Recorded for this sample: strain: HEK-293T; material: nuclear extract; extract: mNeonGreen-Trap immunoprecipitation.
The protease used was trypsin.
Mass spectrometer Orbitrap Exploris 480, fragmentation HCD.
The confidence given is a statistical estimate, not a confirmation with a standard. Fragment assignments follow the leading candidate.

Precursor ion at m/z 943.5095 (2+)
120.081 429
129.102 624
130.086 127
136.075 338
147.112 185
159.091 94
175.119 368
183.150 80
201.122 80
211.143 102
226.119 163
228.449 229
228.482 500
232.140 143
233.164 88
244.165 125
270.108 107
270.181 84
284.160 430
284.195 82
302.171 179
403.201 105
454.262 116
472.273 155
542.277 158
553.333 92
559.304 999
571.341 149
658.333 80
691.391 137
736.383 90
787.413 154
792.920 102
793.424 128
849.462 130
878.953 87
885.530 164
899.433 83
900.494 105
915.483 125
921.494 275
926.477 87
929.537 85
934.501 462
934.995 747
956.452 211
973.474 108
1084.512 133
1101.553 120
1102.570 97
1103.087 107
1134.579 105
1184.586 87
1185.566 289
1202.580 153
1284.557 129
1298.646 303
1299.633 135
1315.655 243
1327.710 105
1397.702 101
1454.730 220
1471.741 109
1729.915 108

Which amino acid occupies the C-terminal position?
It is arginine (R).

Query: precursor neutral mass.
Evaluating 2 × (m/z − 1.00728) gives 1885.004 Da.

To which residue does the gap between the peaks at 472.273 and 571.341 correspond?
Delta = 99.068; match: valine (V) (residue mass 99.068).

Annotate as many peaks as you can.
y5 = 559.30, p-NH3++ = 935.00, p-H2O++ = 934.50, b3-H2O = 284.16, y1 = 175.12, y12-NH3 = 1298.65, y11-NH3 = 1185.57, y12 = 1315.66, y14-NH3 = 1454.73, y9-NH3 = 956.45, b3 = 302.17, y5-NH3 = 542.28, b5 = 472.27, y7 = 787.41, y11 = 1202.58, b6 = 571.34, y2 = 232.14, y10-NH3 = 1084.51, y16++ = 849.46, y15++ 13C = 793.42, y10 = 1101.55, b5-H2O = 454.26, y14 = 1471.74, y9 = 973.47, b13 = 1327.71, y15++ = 792.92, y13-NH3 = 1397.70, b6-H2O = 553.33, y14++ = 736.38, y11-H2O = 1184.59, internal-LGV = 270.18, y8-NH3 = 899.43, internal-LLG = 284.20, y12++ = 658.33

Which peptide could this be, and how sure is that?
* STLLGVLTQGELDNGRGR (confident, 99%)

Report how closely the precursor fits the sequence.
Theoretical m/z 943.5081; mass error +1.4 ppm.

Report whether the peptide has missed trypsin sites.
Uncut after R16; total 1.

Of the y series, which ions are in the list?
y1, y2, y5, y7, y9, y10, y11, y12, y14, y15 and y16.

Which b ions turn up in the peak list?
b3, b5, b6 and b13.